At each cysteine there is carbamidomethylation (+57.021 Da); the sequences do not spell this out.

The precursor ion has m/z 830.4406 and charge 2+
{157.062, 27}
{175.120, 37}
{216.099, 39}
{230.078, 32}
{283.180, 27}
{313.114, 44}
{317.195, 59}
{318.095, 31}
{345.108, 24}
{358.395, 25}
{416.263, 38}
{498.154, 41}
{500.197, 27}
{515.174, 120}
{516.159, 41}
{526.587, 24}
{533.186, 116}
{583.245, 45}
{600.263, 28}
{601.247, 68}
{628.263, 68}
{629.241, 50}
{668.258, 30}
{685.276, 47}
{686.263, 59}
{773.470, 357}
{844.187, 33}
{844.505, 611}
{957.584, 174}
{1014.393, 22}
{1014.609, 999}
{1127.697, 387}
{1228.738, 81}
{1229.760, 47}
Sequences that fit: {"SDDNTLGIAPFIVAAR": 0.99}
Chemical formula: C73H118N20O24 | Calculated monoisotopic mass: 1658.8628 Da | Mass error: +2.3 ppm | Matched intensity: 87% | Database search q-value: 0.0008 | Protein: Uncharacterized protein (RvY_17634-1, A0A1D1W2V1) | Species: Ramazzottius varieornatus | Observed mass: 1658.867 Da | Peptide ends: one end was not made by the enzyme | Order not shown by the fragments: S1-D3, P10-I12
Annotated peaks: 175.120 [y1]; 216.099 [internal NT]; 230.078 [internal DN]; 317.195 [y3]; 318.095 [b3]; 345.108 [internal DDN]; 416.263 [y4]; 515.174 [b5-H2O]; 516.159 [b5-NH3]; 533.186 [b5]; 628.263 [b6-H2O]; 629.241 [b6-NH3]; 685.276 [b7-H2O]; 686.263 [b7-NH3]; 773.470 [y7]; 844.505 [y8]; 957.584 [y9]; 1014.609 [y10]; 1127.697 [y11]; 1228.738 [y12]

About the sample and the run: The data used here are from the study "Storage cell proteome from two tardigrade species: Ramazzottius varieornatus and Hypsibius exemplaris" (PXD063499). Species listed for the study: Ramazzottius varieornatus and Hypsibius exemplaris. Sample conditions: material: storage cells; treatment: starved 48 h. Cleaved with trypsin. Acquired on Orbitrap Exploris 480 with HCD.